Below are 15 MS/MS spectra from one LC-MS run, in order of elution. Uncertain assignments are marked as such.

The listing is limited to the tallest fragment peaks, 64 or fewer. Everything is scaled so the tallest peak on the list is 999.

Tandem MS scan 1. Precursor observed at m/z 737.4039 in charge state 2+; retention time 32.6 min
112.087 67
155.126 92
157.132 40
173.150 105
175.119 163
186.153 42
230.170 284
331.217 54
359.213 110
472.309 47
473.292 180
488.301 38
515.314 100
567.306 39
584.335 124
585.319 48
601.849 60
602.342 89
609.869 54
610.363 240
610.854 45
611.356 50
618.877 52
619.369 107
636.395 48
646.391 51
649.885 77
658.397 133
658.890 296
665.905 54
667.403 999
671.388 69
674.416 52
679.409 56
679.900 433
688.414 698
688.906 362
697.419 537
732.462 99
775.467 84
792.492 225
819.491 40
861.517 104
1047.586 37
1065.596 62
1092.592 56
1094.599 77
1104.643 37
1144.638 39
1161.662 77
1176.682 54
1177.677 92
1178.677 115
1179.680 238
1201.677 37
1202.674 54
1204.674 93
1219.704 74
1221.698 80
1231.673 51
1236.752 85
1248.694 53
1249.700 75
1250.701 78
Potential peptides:
1) [+229.1629]-ERS[+79.9663]PYK[+229.1629]R: 95%
Precursor error: +1.8 ppm | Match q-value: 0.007 | Species: Homo sapiens | Residues whose order the peaks leave open: P4-K6
Peak annotations: immonium R-NH3 (112.087), y1 (175.119), intact tag (230.170), a1 (331.217), b1 (359.213), b2 (515.314), b3-H3PO4 (584.335), prec-H3PO4^2 (688.414), y4-NH3 (775.467), y4 (792.492), y5-H3PO4 (861.517)

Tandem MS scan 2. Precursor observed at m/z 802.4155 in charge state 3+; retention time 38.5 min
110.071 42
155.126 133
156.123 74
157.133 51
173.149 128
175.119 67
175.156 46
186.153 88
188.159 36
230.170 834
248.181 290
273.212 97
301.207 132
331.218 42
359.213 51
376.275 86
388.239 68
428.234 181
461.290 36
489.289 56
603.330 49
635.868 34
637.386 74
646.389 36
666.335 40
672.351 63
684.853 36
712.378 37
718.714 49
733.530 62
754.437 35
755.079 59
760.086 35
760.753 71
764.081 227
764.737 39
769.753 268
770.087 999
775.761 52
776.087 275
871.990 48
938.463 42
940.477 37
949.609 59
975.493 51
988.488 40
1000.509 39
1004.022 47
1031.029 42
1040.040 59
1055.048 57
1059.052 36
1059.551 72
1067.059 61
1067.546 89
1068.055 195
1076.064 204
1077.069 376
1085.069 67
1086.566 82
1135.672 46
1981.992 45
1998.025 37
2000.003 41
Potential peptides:
1) [+229.1629]-ASTNS[+79.9663]ETNRGESEK[+229.1629]K[+229.1629]: 80%
2) [+229.1629]-ASTNSET[+79.9663]NRGESEK[+229.1629]K[+229.1629]: 20%
Species: Homo sapiens
Peak annotations (best match): intact tag (230.170), a1 (273.212), b1 (301.207), y1 (376.275), b2 (388.239), a3 (461.290), b3 (489.289), b4 (603.330), y7-H2O^2 (637.386), y7^2 (646.389), b5-H3PO4 (672.351), y2 (733.530), prec-H3PO4^3 (769.753), y4 (949.609), y14-H3PO4^2 (1004.022), y6 (1135.672)

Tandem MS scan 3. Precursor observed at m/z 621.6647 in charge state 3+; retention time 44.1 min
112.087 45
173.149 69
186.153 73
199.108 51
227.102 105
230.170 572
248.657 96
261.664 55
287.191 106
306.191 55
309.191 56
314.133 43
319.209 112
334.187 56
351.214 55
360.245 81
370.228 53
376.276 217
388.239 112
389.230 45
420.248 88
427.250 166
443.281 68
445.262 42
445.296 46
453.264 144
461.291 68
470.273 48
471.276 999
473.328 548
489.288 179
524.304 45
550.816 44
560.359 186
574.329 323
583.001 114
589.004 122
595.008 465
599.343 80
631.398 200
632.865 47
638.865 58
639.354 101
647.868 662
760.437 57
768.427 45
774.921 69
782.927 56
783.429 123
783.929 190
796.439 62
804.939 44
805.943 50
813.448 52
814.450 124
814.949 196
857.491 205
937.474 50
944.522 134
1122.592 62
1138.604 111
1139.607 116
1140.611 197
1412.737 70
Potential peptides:
1) [+229.1629]-GTT[+79.9663]PPRSPEASPK[+229.1629]: 75%
2) [+229.1629]-GTTPPRS[+79.9663]PEASPK[+229.1629]: 20%
Species: Homo sapiens
Peak annotations (best match): immonium R-NH3 (112.087), int. PE-CO (199.108), int. PE (227.102), intact tag (230.170), b1 (287.191), int. SPE (314.133), int. PPR (351.214), a2 (360.245), b2-H2O (370.228), y1 (376.276), b2 (388.239), y6-H2O^2 (420.248), b3-H3PO4 (471.276), y2 (473.328), y8^2 (550.816), y3 (560.359), prec-H3PO4^3 (589.004), y9^2 (599.343), y4 (631.398), y10-H2O^2 (638.865), y10-NH3^2 (639.354), y10^2 (647.868), y5 (760.437), y6 (857.491), y7 (944.522)

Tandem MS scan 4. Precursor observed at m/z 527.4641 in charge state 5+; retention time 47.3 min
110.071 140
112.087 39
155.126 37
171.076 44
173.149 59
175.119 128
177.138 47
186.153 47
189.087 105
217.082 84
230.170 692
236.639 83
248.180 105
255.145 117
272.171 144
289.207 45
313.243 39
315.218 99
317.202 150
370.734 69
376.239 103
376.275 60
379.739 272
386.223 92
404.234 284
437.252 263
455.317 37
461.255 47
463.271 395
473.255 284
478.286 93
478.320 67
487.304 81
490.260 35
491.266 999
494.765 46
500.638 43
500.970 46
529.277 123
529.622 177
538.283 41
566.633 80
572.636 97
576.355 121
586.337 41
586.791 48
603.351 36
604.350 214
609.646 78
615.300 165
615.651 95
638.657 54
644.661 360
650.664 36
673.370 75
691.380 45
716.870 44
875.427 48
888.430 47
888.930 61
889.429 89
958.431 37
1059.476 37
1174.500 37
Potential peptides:
1) [+229.1629]-SSSISEEK[+229.1629]GDS[+79.9663]DDEK[+229.1629]PR: 99%
Precursor error: +0.1 ppm | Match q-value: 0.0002 | Species: Homo sapiens | Residues whose order the peaks leave open: E6-S11
Peak annotations: immonium R-NH3 (112.087), y1 (175.119), int. SE-CO (189.087), int. SE (217.082), intact tag (230.170), y2-NH3 (255.145), y2 (272.171), a1 (289.207), y3^2 (315.218), b1 (317.202), y4-H2O^2 (370.734), a2 (376.239), y4^2 (379.739), b2-H2O (386.223), b2 (404.234), y5^2 (437.252), int. K[+229.1629]P (455.317), a3 (463.271), b3-H2O (473.255), int. EK[+229.1629] (487.304), b3 (491.266), y6^2 (494.765), y7-H3PO4^2 (529.277), a4 (576.355), b4-H2O (586.337), y8-H3PO4^2 (586.791), b4 (604.350), y9-H3PO4^2 (615.300), b5-H2O (673.370), b5 (691.380), b13-H3PO4^2 (889.429)

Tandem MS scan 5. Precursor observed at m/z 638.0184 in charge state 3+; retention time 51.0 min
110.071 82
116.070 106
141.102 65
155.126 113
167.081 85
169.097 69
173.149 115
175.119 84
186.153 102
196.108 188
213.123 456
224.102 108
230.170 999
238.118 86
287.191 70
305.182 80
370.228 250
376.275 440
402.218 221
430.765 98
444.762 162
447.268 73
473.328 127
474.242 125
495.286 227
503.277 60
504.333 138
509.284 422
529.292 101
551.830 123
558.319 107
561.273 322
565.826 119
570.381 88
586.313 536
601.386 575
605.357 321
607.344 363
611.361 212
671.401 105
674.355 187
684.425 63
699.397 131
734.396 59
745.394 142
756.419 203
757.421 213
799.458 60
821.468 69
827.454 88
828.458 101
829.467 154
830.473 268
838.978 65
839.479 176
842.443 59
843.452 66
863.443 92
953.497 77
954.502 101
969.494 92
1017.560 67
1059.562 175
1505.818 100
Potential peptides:
1) [+229.1629]-GDK[+229.1629]EELT[+79.9663]PQK[+229.1629]: 99%
Precursor error: +0.6 ppm | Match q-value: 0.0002 | Species: Homo sapiens | Residues whose order the peaks leave open: K3-E4
Peak annotations: intact tag (230.170), b1 (287.191), y1 (376.275), b2 (402.218), b4^2 (444.762), y2 (504.333), b5^2 (509.284), b6^2 (565.826), y3 (601.386), prec-H3PO4^3 (605.357), b7-H3PO4^2 (607.344), y4-H3PO4 (684.425), b5 (1017.560)

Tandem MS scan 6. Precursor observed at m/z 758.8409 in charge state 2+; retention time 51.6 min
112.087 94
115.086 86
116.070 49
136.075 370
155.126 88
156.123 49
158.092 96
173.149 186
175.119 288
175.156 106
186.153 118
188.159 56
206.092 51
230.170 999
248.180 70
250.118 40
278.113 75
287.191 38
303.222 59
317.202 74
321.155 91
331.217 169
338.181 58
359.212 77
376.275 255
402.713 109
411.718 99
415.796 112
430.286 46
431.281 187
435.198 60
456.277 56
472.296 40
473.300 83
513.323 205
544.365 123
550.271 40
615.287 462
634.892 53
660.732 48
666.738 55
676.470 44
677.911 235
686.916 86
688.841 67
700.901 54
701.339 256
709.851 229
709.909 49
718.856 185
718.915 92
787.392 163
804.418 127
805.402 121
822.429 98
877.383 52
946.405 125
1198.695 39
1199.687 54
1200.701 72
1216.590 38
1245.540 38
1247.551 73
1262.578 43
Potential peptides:
1) [+229.1629]-SRS[+79.9663]FDYNYR: 99%
Precursor error: -2.5 ppm | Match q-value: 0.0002 | Species: Homo sapiens | Residues whose order the peaks leave open: F4-D5, Y6-N7
Peak annotations: immonium R-NH3 (112.087), immonium Y (136.075), y1-NH3 (158.092), y1 (175.119), intact tag (230.170), b1 (317.202), y2-NH3 (321.155), y2 (338.181), b5-H3PO4^2 (402.713), y3-NH3 (435.198), b2-NH3 (456.277), b2 (473.300), y4 (615.287), prec-H3PO4^2 (709.851), b5-H3PO4 (804.418), y6 (877.383), y7-H3PO4 (946.405)

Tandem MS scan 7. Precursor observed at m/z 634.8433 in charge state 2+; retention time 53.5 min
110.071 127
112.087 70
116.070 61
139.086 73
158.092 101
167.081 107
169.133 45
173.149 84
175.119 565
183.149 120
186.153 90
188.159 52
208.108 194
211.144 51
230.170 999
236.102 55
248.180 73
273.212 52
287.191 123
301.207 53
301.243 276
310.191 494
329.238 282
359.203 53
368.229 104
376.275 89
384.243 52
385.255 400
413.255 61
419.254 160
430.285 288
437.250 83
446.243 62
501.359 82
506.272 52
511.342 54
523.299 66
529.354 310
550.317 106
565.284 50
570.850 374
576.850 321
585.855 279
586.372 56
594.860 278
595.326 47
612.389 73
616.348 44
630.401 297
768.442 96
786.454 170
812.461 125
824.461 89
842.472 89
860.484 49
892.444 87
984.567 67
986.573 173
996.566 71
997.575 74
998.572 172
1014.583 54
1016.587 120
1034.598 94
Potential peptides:
1) [+229.1629]-VTVTSS[+79.9663]PIR: 90%
2) [+229.1629]-VTVTS[+79.9663]SPIR: 5%
Precursor error: -1.5 ppm | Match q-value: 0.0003 | Species: Homo sapiens | Residues whose order the peaks leave open: S5-S6, P7-I8
Peak annotations (best match): immonium R-NH3 (112.087), y1-NH3 (158.092), y1 (175.119), intact tag (230.170), a1 (301.243), b1 (329.238), y3-NH3 (368.229), y3 (385.255), b2 (430.285), a3 (501.359), b3-H2O (511.342), b3 (529.354), prec-H3PO4^2 (585.855), b4-H2O (612.389), b4 (630.401), b6-H3PO4 (786.454), y8-H3PO4 (842.472)

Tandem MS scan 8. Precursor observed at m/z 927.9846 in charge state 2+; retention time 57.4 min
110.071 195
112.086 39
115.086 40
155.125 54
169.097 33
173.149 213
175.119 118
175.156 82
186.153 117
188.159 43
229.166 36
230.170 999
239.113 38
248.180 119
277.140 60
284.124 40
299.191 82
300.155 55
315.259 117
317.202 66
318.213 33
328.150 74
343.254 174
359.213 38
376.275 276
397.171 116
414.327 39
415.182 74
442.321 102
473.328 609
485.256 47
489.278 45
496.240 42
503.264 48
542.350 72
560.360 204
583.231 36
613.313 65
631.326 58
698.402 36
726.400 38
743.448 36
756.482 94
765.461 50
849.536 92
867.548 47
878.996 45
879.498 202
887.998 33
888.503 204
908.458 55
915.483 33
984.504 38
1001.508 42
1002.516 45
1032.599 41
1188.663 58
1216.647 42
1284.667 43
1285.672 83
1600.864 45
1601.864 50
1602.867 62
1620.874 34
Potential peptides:
1) [+229.1629]-SGEQITSS[+79.9663]PVSPK[+229.1629]: 30%
2) [+229.1629]-SGEQIT[+79.9663]SSPVSPK[+229.1629]: 30%
3) [+229.1629]-S[+79.9663]GEQITSSPVSPK[+229.1629]: 20%
4) [+229.1629]-SGEQITS[+79.9663]SPVSPK[+229.1629]: 15%
Species: Homo sapiens
Peak annotations (best match): intact tag (230.170), b1 (317.202), y1 (376.275), y2 (473.328), b3-H2O (485.256), b3 (503.264), y3-H2O (542.350), y3 (560.360), b4-H2O (613.313), b4 (631.326), b5-H2O (726.400), y5 (756.482), prec-H3PO4^2 (878.996), b8-H3PO4 (1001.508), b8-H3PO4 iso1 (1002.516), b11-H3PO4 (1284.667)

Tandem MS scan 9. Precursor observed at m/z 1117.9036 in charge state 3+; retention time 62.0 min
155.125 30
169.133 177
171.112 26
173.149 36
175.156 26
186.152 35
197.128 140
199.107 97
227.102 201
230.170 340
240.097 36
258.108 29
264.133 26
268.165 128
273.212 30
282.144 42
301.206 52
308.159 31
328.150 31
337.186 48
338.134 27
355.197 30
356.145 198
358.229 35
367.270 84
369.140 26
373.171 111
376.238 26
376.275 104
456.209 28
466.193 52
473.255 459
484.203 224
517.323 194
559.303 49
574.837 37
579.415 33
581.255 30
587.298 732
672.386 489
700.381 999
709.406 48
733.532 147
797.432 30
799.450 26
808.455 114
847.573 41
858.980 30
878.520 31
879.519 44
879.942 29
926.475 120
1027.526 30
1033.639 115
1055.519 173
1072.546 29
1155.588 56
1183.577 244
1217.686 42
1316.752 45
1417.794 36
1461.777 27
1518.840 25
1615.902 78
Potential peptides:
1) [+229.1629]-AGDNIPEEQPVASTPTTVS[+79.9663]DGENK[+229.1629]K[+229.1629]: 95%
Precursor error: +1.1 ppm | Species: Homo sapiens | Residues whose order the peaks leave open: P10-S19, G21-E22
Peak annotations: int. PV-CO (169.133), int. VA (171.112), int. PV (197.128), int. TP (199.107), int. PE (227.102), intact tag (230.170), int. EQ-H2O (240.097), int. EQ (258.108), int. PVA (268.165), a1 (273.212), b1 (301.206), int. PEE-H2O (338.134), int. PVAS (355.197), int. PEE (356.145), b2 (358.229), y2^2 (367.270), y1 (376.275), b3 (473.255), int. PEEQ (484.203), y5^2 (517.323), a4 (559.303), y6^2 (574.837), int. PEEQP (581.255), b4 (587.298), a5 (672.386), b5 (700.381), y9-H3PO4^2 (709.406), y2 (733.532), b6 (797.432), y11-H3PO4^2 (808.455), y3 (847.573), y12-H3PO4^2 (858.980), b7 (926.475), y15-H2O^2 (1027.526), y5 (1033.639), b8 (1055.519), a9 (1155.588), b9 (1183.577), y7-H3PO4 (1217.686), y8-H3PO4 (1316.752), y9-H3PO4 (1417.794), y10-H3PO4 (1518.840), y11-H3PO4 (1615.902)

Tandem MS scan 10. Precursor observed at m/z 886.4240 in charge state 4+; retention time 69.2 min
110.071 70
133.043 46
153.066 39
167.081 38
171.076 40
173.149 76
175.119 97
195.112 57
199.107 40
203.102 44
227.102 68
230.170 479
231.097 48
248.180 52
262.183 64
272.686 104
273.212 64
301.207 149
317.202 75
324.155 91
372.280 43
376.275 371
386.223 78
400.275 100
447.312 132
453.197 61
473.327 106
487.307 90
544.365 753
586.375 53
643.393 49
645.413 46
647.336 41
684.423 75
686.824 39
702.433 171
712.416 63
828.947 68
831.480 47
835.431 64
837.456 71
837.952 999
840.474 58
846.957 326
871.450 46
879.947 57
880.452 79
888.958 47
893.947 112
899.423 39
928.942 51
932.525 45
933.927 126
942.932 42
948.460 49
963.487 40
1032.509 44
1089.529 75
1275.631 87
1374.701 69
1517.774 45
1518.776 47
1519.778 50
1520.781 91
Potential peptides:
1) [+229.1629]-SS[+79.9663]FNVSDVARPEAAGSPPEEGGC[+57.0215]TEGTPAK[+229.1629]: 75%
2) [+229.1629]-SSFNVS[+79.9663]DVARPEAAGSPPEEGGC[+57.0215]TEGTPAK[+229.1629]: 10%
Species: Homo sapiens
Peak annotations (best match): immonium C(cam) (133.043), intact tag (230.170), y3^2 (272.686), b1 (317.202), int. PPE (324.155), y1 (376.275), b2-H3PO4 (386.223), y2 (447.312), int. PPEE (453.197), y3 (544.365), y4 (645.413), b4-H3PO4 (647.336), y5-H2O (684.423), b10^2 (686.824), y5 (702.433), y6 (831.480), b16-H3PO4^2 (893.947), b15^2 (899.423), y7 (932.525), b16-H2O^2 (933.927), b16^2 (942.932), b7-H3PO4 (948.460)

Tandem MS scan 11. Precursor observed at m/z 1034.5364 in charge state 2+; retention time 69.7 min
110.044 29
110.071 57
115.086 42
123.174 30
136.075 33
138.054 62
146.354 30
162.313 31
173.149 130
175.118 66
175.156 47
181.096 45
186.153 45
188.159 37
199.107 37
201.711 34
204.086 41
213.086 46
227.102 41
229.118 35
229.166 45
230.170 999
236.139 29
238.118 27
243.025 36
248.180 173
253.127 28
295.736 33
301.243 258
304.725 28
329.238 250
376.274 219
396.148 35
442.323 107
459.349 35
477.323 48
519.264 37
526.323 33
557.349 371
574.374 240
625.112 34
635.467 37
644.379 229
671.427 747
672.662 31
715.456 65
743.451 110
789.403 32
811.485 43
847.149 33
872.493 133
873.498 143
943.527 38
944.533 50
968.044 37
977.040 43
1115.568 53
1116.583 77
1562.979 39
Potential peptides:
1) [+229.1629]-VLDSVEAGDTT[+79.9663]PPTK[+229.1629]: 75%
2) [+229.1629]-VLDSVEAGDT[+79.9663]TPPTK[+229.1629]: 25%
Species: Homo sapiens
Peak annotations (best match): int. PT-H2O (181.096), int. PT (199.107), int. LD (229.118), intact tag (230.170), a1 (301.243), b1 (329.238), y1 (376.274), b2 (442.323), y2 (477.323), b3 (557.349), y3 (574.374), b4 (644.379), y4 (671.427), a5 (715.456), b5 (743.451), b6 (872.493), b6 iso1 (873.498), b7 (943.527), b9 (1115.568)

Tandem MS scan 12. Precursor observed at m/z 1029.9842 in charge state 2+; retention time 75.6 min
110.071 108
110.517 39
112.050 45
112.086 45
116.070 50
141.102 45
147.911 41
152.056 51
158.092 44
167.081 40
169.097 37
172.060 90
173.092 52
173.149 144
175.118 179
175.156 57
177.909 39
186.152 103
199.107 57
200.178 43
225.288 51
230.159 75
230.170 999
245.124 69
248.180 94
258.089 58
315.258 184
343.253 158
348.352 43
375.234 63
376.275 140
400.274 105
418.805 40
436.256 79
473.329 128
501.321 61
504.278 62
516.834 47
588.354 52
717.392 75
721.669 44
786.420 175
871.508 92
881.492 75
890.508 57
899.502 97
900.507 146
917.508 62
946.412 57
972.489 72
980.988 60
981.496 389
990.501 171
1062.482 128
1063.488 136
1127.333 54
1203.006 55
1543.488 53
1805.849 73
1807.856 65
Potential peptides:
1) [+229.1629]-LGTSES[+79.9663]LPC[+57.0215]TAEELSR: 95%
Precursor error: -0.2 ppm | Species: Homo sapiens | Residues whose order the peaks leave open: S6-L7, P8-E12, L14-S15
Peak annotations: immonium R-NH3 (112.086), y1-NH3 (158.092), y1 (175.118), intact tag (230.170), y2-NH3 (245.124), a1 (315.258), b1 (343.253), y3 (375.234), b2 (400.274), a3 (473.329), b3 (501.321), y4 (504.278), b4 (588.354), b5 (717.392), b6-H3PO4 (786.420), b7-H3PO4 (899.502), prec-H3PO4^2 (980.988), y9 (1062.482), y9 iso1 (1063.488)

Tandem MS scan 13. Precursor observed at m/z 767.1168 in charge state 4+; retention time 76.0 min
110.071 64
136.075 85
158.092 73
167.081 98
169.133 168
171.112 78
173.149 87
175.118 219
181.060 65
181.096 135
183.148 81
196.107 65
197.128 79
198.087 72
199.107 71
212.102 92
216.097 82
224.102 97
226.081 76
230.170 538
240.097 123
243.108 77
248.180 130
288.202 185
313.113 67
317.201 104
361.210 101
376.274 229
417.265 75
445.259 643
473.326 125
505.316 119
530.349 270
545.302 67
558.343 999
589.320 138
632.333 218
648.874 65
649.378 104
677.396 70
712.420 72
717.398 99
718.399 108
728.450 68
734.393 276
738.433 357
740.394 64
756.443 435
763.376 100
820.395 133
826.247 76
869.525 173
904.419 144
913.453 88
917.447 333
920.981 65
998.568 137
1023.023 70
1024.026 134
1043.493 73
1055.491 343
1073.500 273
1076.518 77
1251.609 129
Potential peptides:
1) [+229.1629]-SQLPTLEQDGGTQNPVSS[+79.9663]PGMSQELR: 80%
2) [+229.1629]-SQLPTLEQDGGTQNPVS[+79.9663]SPGMSQELR: 15%
Species: Homo sapiens
Peak annotations (best match): y1-NH3 (158.092), int. PV-CO (169.133), int. PT-CO (171.112), y1 (175.118), int. PT-H2O (181.096), int. PV (197.128), int. SQ-H2O (198.087), int. PT (199.107), int. NP (212.102), int. SQ (216.097), intact tag (230.170), int. QN (243.108), y2 (288.202), b1 (317.201), a2 (417.265), b2 (445.259), a3 (530.349), y4 (545.302), b3 (558.343), y5 (632.333), a5 (728.450), b5-H2O (738.433), b5 (756.443), y6 (763.376), y7 (820.395), b6 (869.525), y8 (917.447), b7 (998.568), y10-H3PO4 (1073.500)

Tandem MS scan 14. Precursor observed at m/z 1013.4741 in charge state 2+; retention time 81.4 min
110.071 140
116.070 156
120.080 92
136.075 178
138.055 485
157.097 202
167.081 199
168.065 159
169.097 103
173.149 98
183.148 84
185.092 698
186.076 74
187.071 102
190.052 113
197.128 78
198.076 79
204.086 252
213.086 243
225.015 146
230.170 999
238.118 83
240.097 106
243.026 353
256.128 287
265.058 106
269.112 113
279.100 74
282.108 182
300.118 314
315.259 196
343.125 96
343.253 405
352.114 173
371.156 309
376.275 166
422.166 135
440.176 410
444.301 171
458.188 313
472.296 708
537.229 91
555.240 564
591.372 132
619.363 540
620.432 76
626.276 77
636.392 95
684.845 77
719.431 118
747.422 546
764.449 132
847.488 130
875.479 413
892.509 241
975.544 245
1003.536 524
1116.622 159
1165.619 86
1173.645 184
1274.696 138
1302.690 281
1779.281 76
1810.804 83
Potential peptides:
1) [+229.1629]-LEFQQQLGEAPSDAS[+79.9663]P: 98%
Precursor error: +2.0 ppm | Species: Homo sapiens | Residues whose order the peaks leave open: A10-S15
Peak annotations: y1 (116.070), immonium F (120.080), int. AP (169.097), y2-H3PO4 (185.092), int. GE (187.071), intact tag (230.170), y3-H3PO4 (256.128), y2-H2O (265.058), int. PSD-H2O (282.108), int. PSD (300.118), a1 (315.259), b1 (343.253), y4-H3PO4 (371.156), a2 (444.301), y5-H3PO4 (458.188), b2 (472.296), y6-H3PO4 (555.240), a3 (591.372), b3 (619.363), y7-H3PO4 (626.276), a4 (719.431), b4 (747.422), a5 (847.488), b5 (875.479), a6 (975.544), b6 (1003.536), b7 (1116.622), b8 (1173.645), a9 (1274.696), b9 (1302.690)

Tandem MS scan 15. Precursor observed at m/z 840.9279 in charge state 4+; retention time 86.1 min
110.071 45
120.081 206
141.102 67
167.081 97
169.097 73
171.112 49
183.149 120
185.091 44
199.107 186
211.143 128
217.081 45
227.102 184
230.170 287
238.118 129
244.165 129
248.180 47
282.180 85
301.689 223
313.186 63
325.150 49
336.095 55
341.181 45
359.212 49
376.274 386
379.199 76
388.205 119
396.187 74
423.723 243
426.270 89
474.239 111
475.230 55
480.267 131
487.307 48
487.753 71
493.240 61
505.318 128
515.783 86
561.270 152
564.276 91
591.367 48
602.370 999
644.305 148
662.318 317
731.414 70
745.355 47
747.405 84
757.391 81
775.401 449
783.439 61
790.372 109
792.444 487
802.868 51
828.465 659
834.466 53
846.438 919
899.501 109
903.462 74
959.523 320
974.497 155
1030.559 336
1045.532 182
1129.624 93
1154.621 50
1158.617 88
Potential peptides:
1) [+229.1629]-EDSTLALAVGSESPLATPAS[+79.9663]PSAAPEPEK[+229.1629]: 45%
2) [+229.1629]-EDSTLALAVGSES[+79.9663]PLATPASPSAAPEPEK[+229.1629]: 25%
3) [+229.1629]-EDSTLALAVGSESPLAT[+79.9663]PASPSAAPEPEK[+229.1629]: 15%
4) [+229.1629]-EDSTLALAVGS[+79.9663]ESPLATPASPSAAPEPEK[+229.1629]: 10%
Species: Homo sapiens
Peak annotations (best match): int. PA-CO (141.102), int. SP-H2O (167.081), int. PA (169.097), int. AV (171.112), int. PL-CO (183.149), int. SP (185.091), int. TP (199.107), int. PL (211.143), int. SE (217.081), int. PE (227.102), intact tag (230.170), int. PLA (282.180), y3^2 (301.689), int. PAS[+79.9663] (336.095), int. ATPA (341.181), b1 (359.212), y1 (376.274), b2 (474.239), y2-H2O (487.307), y2 (505.318), b3 (561.270), y3 (602.370), b4-H2O (644.305), b4 (662.318), y4 (731.414), y12^2 (745.355), a5 (747.405), b5-H2O (757.391), b5 (775.401), y5 (828.465), b6 (846.438), y6 (899.501), b7 (959.523), b8 (1030.559), b9 (1129.624), y9 (1154.621)

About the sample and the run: Organism: Homo sapiens. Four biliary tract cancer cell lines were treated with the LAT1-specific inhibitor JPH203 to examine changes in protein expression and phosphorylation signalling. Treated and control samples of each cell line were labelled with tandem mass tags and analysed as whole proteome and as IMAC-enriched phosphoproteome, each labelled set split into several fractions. The sample: strain: HuCCT1; material: biliary tract cancer cells; extract: IMAC phosphopeptide enrichment. Enzyme: trypsin. Instrument of acquisition: Q Exactive.